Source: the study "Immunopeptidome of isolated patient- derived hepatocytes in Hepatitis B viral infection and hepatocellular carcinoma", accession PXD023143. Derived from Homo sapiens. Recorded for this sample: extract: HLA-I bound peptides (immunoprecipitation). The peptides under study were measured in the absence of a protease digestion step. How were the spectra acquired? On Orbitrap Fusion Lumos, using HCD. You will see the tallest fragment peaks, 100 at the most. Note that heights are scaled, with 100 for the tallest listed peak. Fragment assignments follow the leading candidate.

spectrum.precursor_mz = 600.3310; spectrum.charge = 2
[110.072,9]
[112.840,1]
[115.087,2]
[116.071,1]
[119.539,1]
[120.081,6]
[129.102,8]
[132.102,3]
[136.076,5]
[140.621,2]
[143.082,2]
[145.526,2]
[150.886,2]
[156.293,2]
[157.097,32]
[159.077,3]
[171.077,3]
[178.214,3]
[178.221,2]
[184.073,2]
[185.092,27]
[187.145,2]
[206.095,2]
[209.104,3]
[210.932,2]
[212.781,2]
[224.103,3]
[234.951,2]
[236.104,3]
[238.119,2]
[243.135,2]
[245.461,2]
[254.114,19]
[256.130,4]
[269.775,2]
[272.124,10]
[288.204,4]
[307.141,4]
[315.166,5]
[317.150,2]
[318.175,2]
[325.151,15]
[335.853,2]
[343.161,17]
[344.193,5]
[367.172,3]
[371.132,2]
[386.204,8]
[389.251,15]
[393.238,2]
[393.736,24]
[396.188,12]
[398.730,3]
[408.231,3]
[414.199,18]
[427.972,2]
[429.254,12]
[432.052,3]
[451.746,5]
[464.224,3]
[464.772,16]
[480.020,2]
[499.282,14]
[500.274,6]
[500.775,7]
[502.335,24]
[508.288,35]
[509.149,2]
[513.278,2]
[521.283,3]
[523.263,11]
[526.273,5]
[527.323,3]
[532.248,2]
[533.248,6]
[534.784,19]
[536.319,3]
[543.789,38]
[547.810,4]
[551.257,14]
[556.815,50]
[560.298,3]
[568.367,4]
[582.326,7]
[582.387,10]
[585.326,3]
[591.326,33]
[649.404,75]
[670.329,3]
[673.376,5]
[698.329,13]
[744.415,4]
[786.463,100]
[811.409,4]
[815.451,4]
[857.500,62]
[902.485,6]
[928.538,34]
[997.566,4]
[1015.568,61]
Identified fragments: H immonium at 110.072, int. AA-CO at 115.087, F immonium at 120.081, y1 at 132.102, int. AA at 143.082, a2 at 157.097, int. SA at 159.077, b2 at 185.092, int. AH at 209.104, int. PSA-H2O at 238.119, b3-H2O at 254.114, int. PSA at 256.130, b3 at 272.124, y2 at 288.204, a4 at 315.166, b4-H2O at 325.151, b4 at 343.161, int. SAAH at 367.172, a5 at 386.204, y3 at 389.251, y6 2+ at 393.736, b5-H2O at 396.188, b5 at 414.199, y7 2+ at 429.254, int. PSAAH at 464.224, y8 2+ at 464.772, y9-H2O 2+ at 499.282, y4 at 502.335, y9 2+ at 508.288, a6 at 523.263, b10-NH3 2+ at 526.273, b6-H2O at 533.248, b10 2+ at 534.784, y10-H2O 2+ at 547.810, b6 at 551.257, y10 2+ at 556.815, p-H2O 2+ at 591.326, y5 at 649.404, a7 at 670.329, b7 at 698.329, y6 at 786.463, b8 at 811.409, y7 at 857.500, y8 at 928.538, y9-H2O at 997.566, y9 at 1015.568
Peptide candidates:
#1 SPSAAHFITRL: near certain, 99%
Modified residues: none
Precursor error: +1.3 ppm
Intensity explained: 80%
Backbone bonds with an ion: 10 of 10
From protein: Probable aminopeptidase NPEPL1 (NPEPL1, Q8NDH3)
Residues: 88-98
Taxon: Homo sapiens
Residues the ladder does not order: none